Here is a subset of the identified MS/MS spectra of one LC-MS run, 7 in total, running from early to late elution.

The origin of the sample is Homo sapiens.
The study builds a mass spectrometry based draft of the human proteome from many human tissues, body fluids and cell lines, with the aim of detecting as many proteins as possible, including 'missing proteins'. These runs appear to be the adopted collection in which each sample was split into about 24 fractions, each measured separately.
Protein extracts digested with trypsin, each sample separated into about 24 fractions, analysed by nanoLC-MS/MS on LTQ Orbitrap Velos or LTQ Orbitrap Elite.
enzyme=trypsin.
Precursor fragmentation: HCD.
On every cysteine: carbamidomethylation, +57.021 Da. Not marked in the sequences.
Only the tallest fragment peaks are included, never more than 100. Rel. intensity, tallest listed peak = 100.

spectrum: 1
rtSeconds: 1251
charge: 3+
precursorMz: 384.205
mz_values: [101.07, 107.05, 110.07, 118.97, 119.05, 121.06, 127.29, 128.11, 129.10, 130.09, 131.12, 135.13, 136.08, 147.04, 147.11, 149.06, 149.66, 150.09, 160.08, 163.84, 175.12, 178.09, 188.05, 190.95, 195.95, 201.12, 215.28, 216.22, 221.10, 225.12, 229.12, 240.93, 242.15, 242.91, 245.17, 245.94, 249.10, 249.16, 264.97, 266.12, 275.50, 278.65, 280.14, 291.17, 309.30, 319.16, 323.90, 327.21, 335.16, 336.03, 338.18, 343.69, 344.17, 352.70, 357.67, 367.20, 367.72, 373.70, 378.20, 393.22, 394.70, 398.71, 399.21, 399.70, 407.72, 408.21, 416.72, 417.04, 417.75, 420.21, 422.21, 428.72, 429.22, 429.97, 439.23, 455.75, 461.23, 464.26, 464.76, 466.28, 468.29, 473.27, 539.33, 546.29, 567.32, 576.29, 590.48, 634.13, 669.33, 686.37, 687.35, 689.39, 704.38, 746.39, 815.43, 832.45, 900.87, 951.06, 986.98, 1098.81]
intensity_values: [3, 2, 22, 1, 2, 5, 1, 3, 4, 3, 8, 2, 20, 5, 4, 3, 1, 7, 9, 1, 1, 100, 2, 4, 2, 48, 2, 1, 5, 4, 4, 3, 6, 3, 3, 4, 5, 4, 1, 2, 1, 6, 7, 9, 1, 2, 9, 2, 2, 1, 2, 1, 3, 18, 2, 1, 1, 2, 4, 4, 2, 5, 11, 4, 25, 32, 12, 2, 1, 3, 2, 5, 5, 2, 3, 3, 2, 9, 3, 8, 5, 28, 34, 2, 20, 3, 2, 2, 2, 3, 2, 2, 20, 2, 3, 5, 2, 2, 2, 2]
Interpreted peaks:
101.07  imm. Q
110.07  imm. H
129.10  y1-H2O
130.09  y1-NH3
136.08  imm. Y
147.11  y1
178.09  a1
225.12  y3-NH3^2
242.15  int IQ
266.12  int QH
291.17  a2
319.16  b2
343.69  y5-H2O^2
352.70  y5^2
378.20  p-H2O^3
407.72  y6-H2O^2
408.21  y6-NH3^2
416.72  y6^2
429.22  b3-H2O
464.26  y7-H2O^2
464.76  y7-NH3^2
466.28  y3
473.27  y7^2
567.32  y4
686.37  y5-H2O
687.35  y5-NH3
704.38  y5
832.45  y6
Proposed peptide: [+42.0106]-YIQHTYRK - almost certain, 99%
Monoisotopic mass: 1149.5931 Da
Matched intensity: 56%
Bond coverage: 6 of 7

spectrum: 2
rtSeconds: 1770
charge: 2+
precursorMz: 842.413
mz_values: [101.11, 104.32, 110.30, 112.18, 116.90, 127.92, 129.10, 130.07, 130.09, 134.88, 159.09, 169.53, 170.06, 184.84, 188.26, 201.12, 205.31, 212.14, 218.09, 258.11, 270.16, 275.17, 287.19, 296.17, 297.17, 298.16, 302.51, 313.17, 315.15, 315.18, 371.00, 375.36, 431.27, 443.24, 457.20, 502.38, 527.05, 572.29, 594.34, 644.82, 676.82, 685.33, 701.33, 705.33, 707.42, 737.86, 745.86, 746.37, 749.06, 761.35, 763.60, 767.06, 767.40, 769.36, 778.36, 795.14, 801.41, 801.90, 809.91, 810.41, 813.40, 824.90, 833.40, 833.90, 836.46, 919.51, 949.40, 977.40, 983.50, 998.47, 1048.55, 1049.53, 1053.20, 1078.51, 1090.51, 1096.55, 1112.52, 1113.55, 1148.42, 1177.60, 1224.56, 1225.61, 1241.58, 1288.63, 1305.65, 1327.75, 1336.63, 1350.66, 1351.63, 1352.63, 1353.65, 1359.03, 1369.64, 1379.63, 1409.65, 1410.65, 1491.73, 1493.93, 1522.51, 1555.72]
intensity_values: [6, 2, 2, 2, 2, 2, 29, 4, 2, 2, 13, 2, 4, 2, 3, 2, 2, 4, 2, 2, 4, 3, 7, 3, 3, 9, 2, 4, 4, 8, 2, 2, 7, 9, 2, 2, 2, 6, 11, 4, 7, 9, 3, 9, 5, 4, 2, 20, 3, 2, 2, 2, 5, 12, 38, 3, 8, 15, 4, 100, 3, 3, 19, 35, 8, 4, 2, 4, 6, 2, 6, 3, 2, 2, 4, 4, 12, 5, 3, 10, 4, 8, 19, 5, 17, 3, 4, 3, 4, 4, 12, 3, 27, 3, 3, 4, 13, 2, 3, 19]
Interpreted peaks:
101.11  a1
129.10  y1-H2O
130.09  y1-NH3
159.09  imm. W
258.11  int QE
275.17  y2
287.19  a2
297.17  b2-H2O
298.16  b2-NH3
315.15  int WQ
315.18  b2
431.27  y3
443.24  b3
572.29  b4
594.34  y4
676.82  y10-NH3^2
685.33  y10^2
701.33  b5
705.33  b10^2
707.42  y5
746.37  y11-CH4SO^2
769.36  b11^2
778.36  y11^2
810.41  p-CH4SO^2
833.40  p-H2O^2
833.90  p-NH3^2
836.46  y6
949.40  a7
977.40  b7
983.50  y7
1048.55  y8-CH4SO
1090.51  b8
1112.52  y8
1224.56  y9-NH3
1241.58  y9
1305.65  y10-CH4SO
1351.63  y10-H2O
1352.63  y10-NH3
1369.64  y10
1409.65  b10
1410.65  b10 13C
1491.73  y11-CH4SO
1555.72  y11
Proposed peptide: KWQEEM[+15.9949]ELYRQK - almost certain, 99%
Monoisotopic mass: 1682.8086 Da
Matched intensity: 73%
Bond coverage: 11 of 11

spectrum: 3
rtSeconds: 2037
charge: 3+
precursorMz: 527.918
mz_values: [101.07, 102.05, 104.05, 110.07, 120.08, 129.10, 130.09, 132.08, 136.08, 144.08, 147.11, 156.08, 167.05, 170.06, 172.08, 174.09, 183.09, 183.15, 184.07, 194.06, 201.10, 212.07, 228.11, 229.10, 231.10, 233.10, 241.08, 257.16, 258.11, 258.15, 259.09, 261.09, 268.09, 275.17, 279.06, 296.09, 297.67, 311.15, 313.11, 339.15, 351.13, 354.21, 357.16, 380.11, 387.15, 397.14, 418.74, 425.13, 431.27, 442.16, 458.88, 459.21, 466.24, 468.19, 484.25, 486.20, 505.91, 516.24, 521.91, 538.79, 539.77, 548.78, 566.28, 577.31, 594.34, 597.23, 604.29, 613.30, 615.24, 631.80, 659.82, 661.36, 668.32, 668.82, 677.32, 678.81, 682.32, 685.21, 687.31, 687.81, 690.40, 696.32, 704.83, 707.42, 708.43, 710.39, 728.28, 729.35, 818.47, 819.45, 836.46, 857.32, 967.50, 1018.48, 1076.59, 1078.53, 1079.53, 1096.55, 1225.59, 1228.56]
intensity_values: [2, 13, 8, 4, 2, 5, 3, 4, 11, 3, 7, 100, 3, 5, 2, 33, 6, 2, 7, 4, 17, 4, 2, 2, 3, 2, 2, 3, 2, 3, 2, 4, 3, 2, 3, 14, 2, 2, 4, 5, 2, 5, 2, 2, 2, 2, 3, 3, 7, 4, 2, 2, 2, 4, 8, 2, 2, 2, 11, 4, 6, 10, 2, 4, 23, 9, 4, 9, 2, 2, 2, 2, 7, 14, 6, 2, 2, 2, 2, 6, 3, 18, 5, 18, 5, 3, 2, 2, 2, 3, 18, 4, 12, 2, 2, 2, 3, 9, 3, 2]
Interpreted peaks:
101.07  imm. Q
102.05  imm. E
104.05  imm. M
129.10  y1-H2O
130.09  y1-NH3
136.08  imm. Y
147.11  y1
201.10  a1
229.10  b1
231.10  int EE-CO
233.10  int EM-CO
241.08  int EE-H2O
258.11  int QE
258.15  y2-NH3
259.09  int EE
261.09  int EM
275.17  y2
297.67  y4^2
339.15  b2-H2O
354.21  y5^2
357.16  b2
387.15  int QEE
418.74  y6^2
431.27  y3
468.19  b3-H2O
484.25  y7^2
486.20  b3
521.91  p-H2O^3
539.77  y8-H2O^2
548.78  y8^2
577.31  y4-NH3
594.34  y4
597.23  b4-H2O
604.29  y9-H2O^2
613.30  y9^2
615.24  b4
668.32  y10-H2O^2
668.82  y10-NH3^2
677.32  y10^2
690.40  y5-NH3
707.42  y5
728.28  b5-H2O
819.45  y6-NH3
836.46  y6
857.32  b6-H2O
967.50  y7
1078.53  y8-H2O
1079.53  y8-NH3
1096.55  y8
1225.59  y9
Proposed peptide: [+42.0106]-WQEEMELYRQK - almost certain, 99%
Monoisotopic mass: 1580.7293 Da
Matched intensity: 51%
Bond coverage: 10 of 10

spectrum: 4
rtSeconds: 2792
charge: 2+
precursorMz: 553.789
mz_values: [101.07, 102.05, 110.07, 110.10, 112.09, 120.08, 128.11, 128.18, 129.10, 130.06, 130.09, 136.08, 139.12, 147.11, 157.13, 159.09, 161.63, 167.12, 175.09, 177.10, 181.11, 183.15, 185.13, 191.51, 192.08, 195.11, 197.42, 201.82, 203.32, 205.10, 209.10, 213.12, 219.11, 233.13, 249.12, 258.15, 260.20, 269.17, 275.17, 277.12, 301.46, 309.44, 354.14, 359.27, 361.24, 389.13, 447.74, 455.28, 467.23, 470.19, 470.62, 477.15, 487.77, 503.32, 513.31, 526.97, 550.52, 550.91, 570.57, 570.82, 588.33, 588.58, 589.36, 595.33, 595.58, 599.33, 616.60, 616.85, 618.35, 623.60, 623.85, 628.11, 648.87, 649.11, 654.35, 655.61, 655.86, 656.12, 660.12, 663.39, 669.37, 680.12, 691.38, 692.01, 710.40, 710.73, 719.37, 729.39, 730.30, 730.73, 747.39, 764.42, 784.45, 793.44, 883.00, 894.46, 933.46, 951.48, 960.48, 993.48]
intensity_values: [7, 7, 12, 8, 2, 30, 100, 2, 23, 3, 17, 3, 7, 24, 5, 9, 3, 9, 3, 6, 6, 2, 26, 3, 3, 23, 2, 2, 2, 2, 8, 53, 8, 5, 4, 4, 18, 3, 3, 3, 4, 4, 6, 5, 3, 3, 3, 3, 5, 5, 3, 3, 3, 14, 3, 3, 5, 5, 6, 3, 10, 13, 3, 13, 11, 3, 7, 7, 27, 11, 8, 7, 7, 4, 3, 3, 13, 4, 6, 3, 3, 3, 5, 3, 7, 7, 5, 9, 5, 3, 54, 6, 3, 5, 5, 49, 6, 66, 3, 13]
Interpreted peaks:
102.05  imm. E
120.08  imm. F
128.11  a1
129.10  y1-H2O
130.09  y1-NH3
147.11  y1
177.10  int GF-CO
185.13  a2
195.11  b2-H2O
205.10  int GF
213.12  b2
249.12  int FE-CO
260.20  y2
277.12  int FE
359.27  y3
389.13  int EDGS
503.32  y5
618.35  y6
730.30  b7-H2O
747.39  y7
894.46  y8
951.48  y9
Proposed peptide: [+42.0106]-LGFEDGSVLK - almost certain, 99%
Monoisotopic mass: 1105.5655 Da
Matched intensity: 58%
Bond coverage: 8 of 9

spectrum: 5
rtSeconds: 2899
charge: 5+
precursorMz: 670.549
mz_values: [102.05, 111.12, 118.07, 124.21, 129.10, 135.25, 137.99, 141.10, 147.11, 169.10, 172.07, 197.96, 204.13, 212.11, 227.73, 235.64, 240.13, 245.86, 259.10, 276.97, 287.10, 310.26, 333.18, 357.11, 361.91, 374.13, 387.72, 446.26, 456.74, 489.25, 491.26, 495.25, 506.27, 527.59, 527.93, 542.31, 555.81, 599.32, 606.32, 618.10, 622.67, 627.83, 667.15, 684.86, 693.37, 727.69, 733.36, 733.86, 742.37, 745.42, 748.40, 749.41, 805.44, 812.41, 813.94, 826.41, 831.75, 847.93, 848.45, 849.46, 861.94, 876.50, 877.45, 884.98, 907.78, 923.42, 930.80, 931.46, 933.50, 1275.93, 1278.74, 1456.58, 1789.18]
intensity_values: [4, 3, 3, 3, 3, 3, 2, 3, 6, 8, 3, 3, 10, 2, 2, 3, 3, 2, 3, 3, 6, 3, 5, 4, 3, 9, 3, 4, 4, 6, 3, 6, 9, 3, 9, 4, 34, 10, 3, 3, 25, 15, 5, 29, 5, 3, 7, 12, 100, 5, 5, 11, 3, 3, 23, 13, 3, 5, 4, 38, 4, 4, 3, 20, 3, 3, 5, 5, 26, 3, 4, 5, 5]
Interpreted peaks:
102.05  imm. E
129.10  y1-H2O
141.10  int PA-CO
147.11  y1
169.10  int PA
172.07  int GN
204.13  y2
240.13  int PAA
287.10  int GND
333.18  y3
374.13  int SGND
446.26  y4
456.74  b7^2
495.25  b13^3
506.27  b8^2
527.59  b14^3
542.31  y5-NH3
555.81  b9^2
599.32  b10^2
622.67  y18^3
627.83  b11^2
667.15  p-NH3^5
684.86  b12^2
733.36  b13-H2O^2
733.86  b13-NH3^2
742.37  b13^2
745.42  y7
749.41  b6
805.44  y15-NH3^2
813.94  y15^2
826.41  b15^2
849.46  y16^2
861.94  b16^2
884.98  y17^2
930.80  b26^3
933.50  y18^2
Proposed peptide: RVRSSYYVVSGNDPAAEEPSRAVLDALLEGK - almost certain, 99%
Monoisotopic mass: 3347.7110 Da
Matched intensity: 78%
Bond coverage: 17 of 30

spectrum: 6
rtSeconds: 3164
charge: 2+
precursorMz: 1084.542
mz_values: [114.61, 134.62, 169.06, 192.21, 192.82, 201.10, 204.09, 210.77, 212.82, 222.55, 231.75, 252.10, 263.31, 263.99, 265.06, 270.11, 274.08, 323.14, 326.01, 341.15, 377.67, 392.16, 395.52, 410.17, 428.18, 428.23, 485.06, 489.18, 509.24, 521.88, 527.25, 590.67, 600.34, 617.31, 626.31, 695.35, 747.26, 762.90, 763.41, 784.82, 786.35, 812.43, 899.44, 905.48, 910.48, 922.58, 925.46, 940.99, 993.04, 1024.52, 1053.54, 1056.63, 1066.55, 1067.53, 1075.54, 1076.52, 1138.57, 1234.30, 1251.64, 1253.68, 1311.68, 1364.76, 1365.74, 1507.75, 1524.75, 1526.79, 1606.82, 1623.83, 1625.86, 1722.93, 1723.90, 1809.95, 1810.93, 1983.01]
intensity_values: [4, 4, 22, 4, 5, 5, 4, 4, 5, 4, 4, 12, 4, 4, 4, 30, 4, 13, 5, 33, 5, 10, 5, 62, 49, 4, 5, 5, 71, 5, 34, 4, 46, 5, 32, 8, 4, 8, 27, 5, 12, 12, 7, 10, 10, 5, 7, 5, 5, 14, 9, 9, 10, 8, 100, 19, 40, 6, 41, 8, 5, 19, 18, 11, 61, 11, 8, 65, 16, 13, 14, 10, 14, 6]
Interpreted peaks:
169.06  b2-H2O
270.11  b3-H2O
341.15  b4-H2O
428.18  b5-H2O
527.25  b6-H2O
600.34  y5
626.31  b7-H2O
762.90  y12^2
763.41  y6
786.35  b8-H2O
812.43  y13^2
899.44  b9-H2O
905.48  y15^2
910.48  y7
940.99  y16^2
1024.52  y8
1075.54  p-H2O^2
1138.57  y9
1251.64  y10
1507.75  y12-NH3
1524.75  y12
1606.82  y13-NH3
1623.83  y13
1722.93  y14
1809.95  y15
Proposed peptide: [+42.0106]-SGTASVVCLLNNFYPREAK - almost certain, 99%
Monoisotopic mass: 2167.0732 Da
Matched intensity: 59%
Bond coverage: 11 of 18

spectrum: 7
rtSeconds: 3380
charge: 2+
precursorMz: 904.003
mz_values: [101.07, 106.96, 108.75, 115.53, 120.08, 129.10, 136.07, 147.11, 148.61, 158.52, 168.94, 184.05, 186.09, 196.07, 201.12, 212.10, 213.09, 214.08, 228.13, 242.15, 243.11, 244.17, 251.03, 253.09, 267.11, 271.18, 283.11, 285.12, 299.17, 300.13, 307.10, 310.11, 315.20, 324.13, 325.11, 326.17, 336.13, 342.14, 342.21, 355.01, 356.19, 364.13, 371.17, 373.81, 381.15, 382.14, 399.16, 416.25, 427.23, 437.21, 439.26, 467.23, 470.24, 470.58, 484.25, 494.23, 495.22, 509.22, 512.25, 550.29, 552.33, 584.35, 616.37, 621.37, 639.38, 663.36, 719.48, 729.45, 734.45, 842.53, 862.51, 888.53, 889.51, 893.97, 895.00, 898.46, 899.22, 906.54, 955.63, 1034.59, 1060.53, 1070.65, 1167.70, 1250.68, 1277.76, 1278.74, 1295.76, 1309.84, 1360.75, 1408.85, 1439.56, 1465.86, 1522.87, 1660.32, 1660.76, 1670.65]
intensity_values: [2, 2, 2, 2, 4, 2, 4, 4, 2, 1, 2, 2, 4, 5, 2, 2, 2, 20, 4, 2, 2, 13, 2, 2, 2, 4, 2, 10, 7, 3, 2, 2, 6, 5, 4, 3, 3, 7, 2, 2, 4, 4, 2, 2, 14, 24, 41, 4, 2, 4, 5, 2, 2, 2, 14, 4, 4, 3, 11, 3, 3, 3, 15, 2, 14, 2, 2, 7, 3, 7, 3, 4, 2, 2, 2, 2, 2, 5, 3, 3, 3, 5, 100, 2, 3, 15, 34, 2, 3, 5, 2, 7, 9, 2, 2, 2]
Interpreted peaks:
101.07  imm. Q
129.10  y1-H2O
147.11  y1
186.09  a2
196.07  b2-H2O
201.12  int IS
213.09  int PD
214.08  b2
228.13  int GGI
242.15  int IQ
243.11  int NAG
244.17  y2
267.11  b3-H2O
285.12  b3
299.17  int GIQ
300.13  int NAGG
315.20  y3
324.13  b4-H2O
325.11  b4-NH3
326.17  int PDL
342.14  b4
356.19  int GGIQ
371.17  a5
381.15  b5-H2O
382.14  b5-NH3
399.16  b5
416.25  y4
439.26  int PDLL
484.25  a6
494.23  b6-H2O
495.22  b6-NH3
512.25  b6
584.35  y11^2
616.37  y6
639.38  y12-H2O^2
729.45  y7
842.53  y8
895.00  p-H2O^2
1070.65  y10
1167.70  y11
1278.74  y12-NH3
1295.76  y12
1408.85  y13
1465.86  y14
1522.87  y15
Proposed peptide: [+42.0106]-GNAGGIQPDLLISLTAPK - almost certain, 99%
Monoisotopic mass: 1805.9887 Da
Matched intensity: 79%
Bond coverage: 14 of 17